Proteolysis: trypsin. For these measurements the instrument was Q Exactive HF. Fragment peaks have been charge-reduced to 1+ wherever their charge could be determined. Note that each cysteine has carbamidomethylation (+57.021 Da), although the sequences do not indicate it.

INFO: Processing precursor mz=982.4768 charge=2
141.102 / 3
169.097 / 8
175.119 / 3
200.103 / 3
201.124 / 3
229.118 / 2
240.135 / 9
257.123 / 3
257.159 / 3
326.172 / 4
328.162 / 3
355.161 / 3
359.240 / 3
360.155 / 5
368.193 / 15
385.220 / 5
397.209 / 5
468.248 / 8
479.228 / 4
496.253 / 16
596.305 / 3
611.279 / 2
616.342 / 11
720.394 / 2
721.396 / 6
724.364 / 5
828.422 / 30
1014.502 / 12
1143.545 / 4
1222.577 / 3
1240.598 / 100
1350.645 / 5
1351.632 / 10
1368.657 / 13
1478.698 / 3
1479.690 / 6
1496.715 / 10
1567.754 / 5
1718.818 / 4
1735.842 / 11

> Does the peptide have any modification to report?
No, there is none to report.

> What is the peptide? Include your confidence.
DLPAAQQPEWPDQEALR - secure, 99%

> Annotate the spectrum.
141.10 = internal-PA-CO, 169.10 = internal-PA, 175.12 = y1+, 200.10 = internal-AQ, 201.12 = a2+, 229.12 = b2+, 240.14 = internal-PAA, 257.12 = internal-QQ, 326.17 = b3+, 328.16 = internal-AQQ, 355.16 = internal-QPE, 359.24 = y3+, 368.19 = internal-PAAQ, 397.21 = b4+, 468.25 = b5+, 496.25 = internal-PAAQQ, 596.31 = b6+, 616.34 = y5+, 724.36 = b7+, 828.42 = y7+, 1014.50 = y8+, 1143.55 = y9+, 1222.58 = y10-H2O+, 1240.60 = y10+, 1350.65 = y11-H2O+, 1351.63 = y11-NH3+, 1368.66 = y11+, 1478.70 = y12-H2O+, 1479.69 = y12-NH3+, 1496.72 = y12+, 1567.75 = y13+, 1718.82 = y15-NH3+, 1735.84 = y15+

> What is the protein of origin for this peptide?
Phospho-2-dehydro-3-deoxyheptonate aldolase (aroH2, A0ABY3Z8L0), residues 16 to 32.

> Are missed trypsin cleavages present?
No.

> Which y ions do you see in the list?
y1, y3, y5, y7, y8, y9, y10, y11, y12, y13 and y15.

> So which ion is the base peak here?
m/z 1240.598 is due to y10+, that is, the last 10 residues (PEWPDQEALR), charge 1+.